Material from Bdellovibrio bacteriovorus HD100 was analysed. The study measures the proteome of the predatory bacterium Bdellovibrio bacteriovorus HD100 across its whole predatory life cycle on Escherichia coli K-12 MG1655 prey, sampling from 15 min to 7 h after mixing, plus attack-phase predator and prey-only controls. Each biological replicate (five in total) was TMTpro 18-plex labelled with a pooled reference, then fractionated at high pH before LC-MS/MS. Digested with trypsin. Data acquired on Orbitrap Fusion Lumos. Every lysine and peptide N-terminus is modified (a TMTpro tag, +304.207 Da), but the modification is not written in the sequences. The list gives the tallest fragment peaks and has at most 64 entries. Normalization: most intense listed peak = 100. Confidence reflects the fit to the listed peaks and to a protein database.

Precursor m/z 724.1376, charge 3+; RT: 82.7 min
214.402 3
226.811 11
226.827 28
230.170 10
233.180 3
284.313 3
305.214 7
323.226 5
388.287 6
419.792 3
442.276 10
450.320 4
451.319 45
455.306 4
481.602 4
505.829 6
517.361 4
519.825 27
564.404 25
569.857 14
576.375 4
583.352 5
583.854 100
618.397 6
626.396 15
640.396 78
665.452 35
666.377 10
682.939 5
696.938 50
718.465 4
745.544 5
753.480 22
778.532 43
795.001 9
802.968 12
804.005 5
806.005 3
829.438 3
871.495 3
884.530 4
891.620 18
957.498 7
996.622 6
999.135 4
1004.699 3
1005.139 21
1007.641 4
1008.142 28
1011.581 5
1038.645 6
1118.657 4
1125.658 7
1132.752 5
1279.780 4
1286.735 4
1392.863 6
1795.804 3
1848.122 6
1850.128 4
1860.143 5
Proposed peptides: {"KTAEQIILTLK": "99%"}
Modified residues: only the fixed ones | Error: -0.4 ppm | Backbone bonds with an ion: 8 of 10 | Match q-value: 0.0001 | Residues the ladder does not order: K1-A3
Identified fragments:
ion	m/z
whole tag	305.214
y_1	451.319
b_3^2	455.306
b_4^2	519.825
y_2	564.404
b_5^2	583.854
b_6^2	640.396
y_3	665.452
b_7^2	696.938
p-NH3^3	718.465
b_8^2	753.480
y_4	778.532
b_9-H2O^2	795.001
b_9^2	804.005
y_5	891.620
y_6	1004.699
b_4	1038.645
y_7	1132.752
b_6	1279.780
b_7	1392.863